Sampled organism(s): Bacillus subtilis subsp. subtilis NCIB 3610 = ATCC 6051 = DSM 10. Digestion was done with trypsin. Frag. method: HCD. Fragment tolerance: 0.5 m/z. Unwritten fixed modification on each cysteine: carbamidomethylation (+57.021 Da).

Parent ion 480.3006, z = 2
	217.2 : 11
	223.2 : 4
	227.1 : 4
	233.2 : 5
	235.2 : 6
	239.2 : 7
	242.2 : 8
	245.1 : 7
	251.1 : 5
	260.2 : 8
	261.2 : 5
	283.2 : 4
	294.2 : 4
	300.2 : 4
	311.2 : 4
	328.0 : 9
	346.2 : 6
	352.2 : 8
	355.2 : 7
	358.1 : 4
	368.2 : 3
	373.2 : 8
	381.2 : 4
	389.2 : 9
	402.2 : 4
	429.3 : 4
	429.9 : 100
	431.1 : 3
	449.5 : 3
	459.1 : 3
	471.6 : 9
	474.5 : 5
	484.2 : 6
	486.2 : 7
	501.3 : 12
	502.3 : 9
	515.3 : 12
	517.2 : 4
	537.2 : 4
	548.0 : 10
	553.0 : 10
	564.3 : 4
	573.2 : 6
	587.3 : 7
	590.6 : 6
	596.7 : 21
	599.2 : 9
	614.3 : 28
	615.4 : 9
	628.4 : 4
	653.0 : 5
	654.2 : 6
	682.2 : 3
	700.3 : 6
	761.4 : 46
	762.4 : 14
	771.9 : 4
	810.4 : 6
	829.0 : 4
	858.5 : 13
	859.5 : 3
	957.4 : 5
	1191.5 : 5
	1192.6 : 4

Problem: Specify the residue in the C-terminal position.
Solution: K (lysine).

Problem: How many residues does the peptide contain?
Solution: The peptide has 8 residues.

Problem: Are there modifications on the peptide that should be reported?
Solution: Negative.

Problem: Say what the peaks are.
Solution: 260.2 is y2 +IK, 373.2 is y3 +L, 501.3 is y4 +Q, 251.1 is y4^2+, 614.3 is y5 +L, 761.4 is y6 +F, 381.2 is y6^2+, 858.5 is y7 +P, 429.9 is y7^2+, 346.2 is b3 +TPF, 459.1 is b4 +L, 587.3 is b5 +Q, 700.3 is b6 +L, 355.2 is y3-H2O, 484.2 is y4-NH3, 328.0 is b3-H2O, 682.2 is b6-H2O, 615.4 is y5 M+1, 762.4 is y6 M+1, 859.5 is y7 M+1

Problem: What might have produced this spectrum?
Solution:
#1 TPFLQLIK: 99%

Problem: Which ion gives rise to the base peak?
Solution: m/z 429.9 is assigned as y7^2+, that is, the last 7 residues (PFLQLIK), charge 2+.